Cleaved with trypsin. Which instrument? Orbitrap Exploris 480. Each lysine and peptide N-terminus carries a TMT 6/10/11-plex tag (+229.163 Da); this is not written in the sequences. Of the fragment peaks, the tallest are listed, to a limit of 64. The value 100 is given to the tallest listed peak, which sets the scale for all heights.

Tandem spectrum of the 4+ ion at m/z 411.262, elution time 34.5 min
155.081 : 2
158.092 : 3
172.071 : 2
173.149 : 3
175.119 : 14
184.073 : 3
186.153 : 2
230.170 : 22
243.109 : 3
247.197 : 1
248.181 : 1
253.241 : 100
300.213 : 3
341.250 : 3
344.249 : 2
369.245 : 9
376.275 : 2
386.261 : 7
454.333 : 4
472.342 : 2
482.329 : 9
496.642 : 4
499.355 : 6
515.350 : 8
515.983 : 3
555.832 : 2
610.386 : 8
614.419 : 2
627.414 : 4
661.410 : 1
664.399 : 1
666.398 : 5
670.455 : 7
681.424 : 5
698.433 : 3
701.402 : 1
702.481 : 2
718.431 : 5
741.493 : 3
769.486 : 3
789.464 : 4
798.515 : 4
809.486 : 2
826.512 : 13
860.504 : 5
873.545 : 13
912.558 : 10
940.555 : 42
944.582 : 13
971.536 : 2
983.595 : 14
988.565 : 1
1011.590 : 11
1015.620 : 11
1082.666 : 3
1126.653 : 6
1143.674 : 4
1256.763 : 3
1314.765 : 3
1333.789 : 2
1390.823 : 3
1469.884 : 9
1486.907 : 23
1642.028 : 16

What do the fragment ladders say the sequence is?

The uncharged mass of the precursor at m/z 411.262 (4+) is 1641.019 Da.

With water plus a proton (19.018) as the starting point, the y ladder from the C-terminus reads:
y1 175.119: +156.101 = R
y? 702.481: +527.362 = a gap that this step does not resolve
y? 873.545: +171.064 = a gap, perhaps G + N
y? 944.582: +71.037 = A
y? 1015.620: +71.038 = A
y? 1143.674: +128.054 = Q
y? 1256.763: +113.089 = L/I
How far from the last y ion to MH+? 385.26 = R with the terminal +229.16

For the b series, read from the N-terminus and start from a proton (1.007):
b2 499.355: +498.348 = a gap, perhaps L/I + R, after taking off the terminal +229.16
b3 627.414: +128.059 = Q
b5 769.486: +142.072 = a mass that would fit A + A
b6 826.512: +57.026 = G
b7 940.555: +114.043 = N
b8 1011.590: +71.035 = A
Subtract the last b ion from the whole peptide (MH+, less water): 612.43 = a gap that this step does not resolve

Given the precursor mass, the b ion at 1011.590 and the y ion at 175.119 break bonds that are 456.32 apart: a gap, perhaps K(+229.16) + V

Result: RLQAAGNA[456.32 Da]R, incomplete where a mass is shown. Read L as L or I.

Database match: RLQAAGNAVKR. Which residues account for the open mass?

VK(+229.16) weighs 456.326, for the gap of 456.32.
Peptide mass: 1641.020 Da (calculated).

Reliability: very high, 99%
Annotated peaks: 940.555: b7, 230.170: cleaved tag, 1642.028: precursor, 983.595: a8, 175.119: y1, 826.512: b6, 873.545: y6, 944.582: y7, 1011.590: b8, 1015.620: y8, 912.558: a7, 482.329: b2-NH3, 515.350: y2-NH3, 610.386: b3-NH3, 499.355: b2, 1126.653: y9-NH3, 681.424: b4-NH3, 627.414: b3, 1143.674: y9, 798.515: a6, 769.486: b5, 1256.763: y10, 741.493: a5, 158.092: y1-NH3, 243.109: int AGN, 702.481: y4, 614.419: y3-NH3, 555.832: b9++, 809.486: b6-NH3